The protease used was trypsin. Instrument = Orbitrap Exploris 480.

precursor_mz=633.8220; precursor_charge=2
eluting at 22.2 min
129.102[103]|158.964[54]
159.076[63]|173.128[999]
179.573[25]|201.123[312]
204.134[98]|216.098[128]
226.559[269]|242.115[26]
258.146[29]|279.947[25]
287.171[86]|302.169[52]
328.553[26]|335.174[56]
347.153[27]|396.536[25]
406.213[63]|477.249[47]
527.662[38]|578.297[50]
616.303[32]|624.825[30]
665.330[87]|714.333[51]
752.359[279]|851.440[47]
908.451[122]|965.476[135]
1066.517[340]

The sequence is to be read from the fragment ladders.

Since the precursor at m/z 633.8220 has charge 2+, its neutral mass is 1265.629 Da.

In the y series, reading runs from the C-terminus and begins at water plus a proton (19.018):
y2 204.134: +185.116 = a gap that fits G + K (order open)
y3 335.174: +131.040 = M
y4 406.213: +71.039 = A
y5 477.249: +71.036 = A
y6 578.297: +101.048 = T
y7 665.330: +87.033 = S
y8 752.359: +87.029 = S
y9 851.440: +99.081 = V
y10 908.451: +57.011 = G
y11 965.476: +57.025 = G
y12 1066.517: +101.041 = T
From the final y ion to the full peptide (MH+): 200.12 = a gap that fits L/I + S, or T + V (order open)

From a start of one proton (1.007), the b ions read from the N-terminal end:
b2 201.123: +200.116 = a gap that fits L/I + S, or T + V (order open)
b3 302.169: +101.046 = T

What the steps support is (200.116 Da)TGGVSSTAAM(185.116 Da); they leave the rest open.

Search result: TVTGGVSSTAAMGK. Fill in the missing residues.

TV weighs 200.116, for the gap of 200.116.
GK weighs 185.116, for the gap of 185.116.
Peptide mass: 1265.629 Da (calculated).

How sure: 0.99
Interpreted peaks:
* 173.128 = a2
* 1066.517 = y12
* 201.123 = b2
* 752.359 = y8
* 965.476 = y11
* 216.098 = internal TGG
* 908.451 = y10
* 129.102 = y1-H2O
* 204.134 = y2
* 665.330 = y7
* 159.076 = internal TG
* 406.213 = y4
* 335.174 = y3
* 302.169 = b3
* 578.297 = y6
* 851.440 = y9
* 477.249 = y5
* 624.825 = parent-H2O++
* 258.146 = internal VTG